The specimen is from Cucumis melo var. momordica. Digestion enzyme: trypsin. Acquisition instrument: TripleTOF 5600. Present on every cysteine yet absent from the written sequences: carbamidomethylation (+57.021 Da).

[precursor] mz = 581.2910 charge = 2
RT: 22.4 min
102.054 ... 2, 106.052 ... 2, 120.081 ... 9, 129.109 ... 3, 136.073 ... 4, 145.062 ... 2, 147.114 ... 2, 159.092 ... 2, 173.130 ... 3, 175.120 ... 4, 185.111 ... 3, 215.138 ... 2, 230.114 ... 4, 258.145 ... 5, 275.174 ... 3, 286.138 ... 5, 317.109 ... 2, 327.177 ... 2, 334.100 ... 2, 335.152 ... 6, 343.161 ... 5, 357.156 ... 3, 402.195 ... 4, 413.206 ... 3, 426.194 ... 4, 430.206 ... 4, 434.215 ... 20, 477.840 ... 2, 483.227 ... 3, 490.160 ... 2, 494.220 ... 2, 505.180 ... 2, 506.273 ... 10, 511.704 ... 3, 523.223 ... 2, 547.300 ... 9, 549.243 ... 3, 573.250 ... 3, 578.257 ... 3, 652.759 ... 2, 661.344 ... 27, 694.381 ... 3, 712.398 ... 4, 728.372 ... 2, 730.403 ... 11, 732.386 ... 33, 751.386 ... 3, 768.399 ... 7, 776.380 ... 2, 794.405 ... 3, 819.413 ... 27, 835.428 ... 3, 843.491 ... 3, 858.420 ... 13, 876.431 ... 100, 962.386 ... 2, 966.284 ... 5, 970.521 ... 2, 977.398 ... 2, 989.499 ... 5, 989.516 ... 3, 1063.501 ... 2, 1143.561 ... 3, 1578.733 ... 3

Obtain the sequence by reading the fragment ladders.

Converting the precursor at m/z 581.2910 (2+) to neutral mass gives 1160.567 Da.

y ions read from the C-terminal end; the starting point is water plus a proton (19.018):
y1 175.120: +156.102 = R
y2 335.152: +160.032 = C(+57.02)
y3 434.215: +99.063 = V
y4 547.300: +113.085 = L/I
y5 661.344: +114.044 = N
y6 732.386: +71.042 = A
y7 819.413: +87.027 = S
y8 876.431: +57.018 = G
y9 989.516: +113.085 = L/I
What is left from the last y ion to MH+: 172.06 = a gap, perhaps D + G

With a proton (1.007) as the starting point, the b ladder from the N-terminus reads:
b(n) 286.138: +285.131 = a gap, perhaps E + R, or V + W
b(n) 343.161: +57.023 = G
b(n) 728.372: +385.211 = an unread stretch
What is left from the last b ion to MH+ less water: 415.19 = an unread stretch

Reading, N- to C-terminus: <gap 172.06>LGSANLVCR (unresolved stretches are given as masses). Leu and Ile weigh the same, so both are written L.

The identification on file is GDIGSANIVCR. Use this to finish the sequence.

The gap of 172.06 is GD, calculated 172.048.
Peptide mass: 1160.561 Da (calculated).

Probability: 99%
Peaks accounted for: a2 = 145.062 | y1 = 175.120 | a3 = 258.145 | b3 = 286.138 | y2 = 335.152 | b4 = 343.161 | y8-NH3 2+ = 430.206 | y3 = 434.215 | b6-H2O = 483.227 | y4 = 547.300 | y5 = 661.344 | b8 = 728.372 | y6 = 732.386 | y7 = 819.413 | y8-H2O = 858.420 | y8 = 876.431 | y9 = 989.516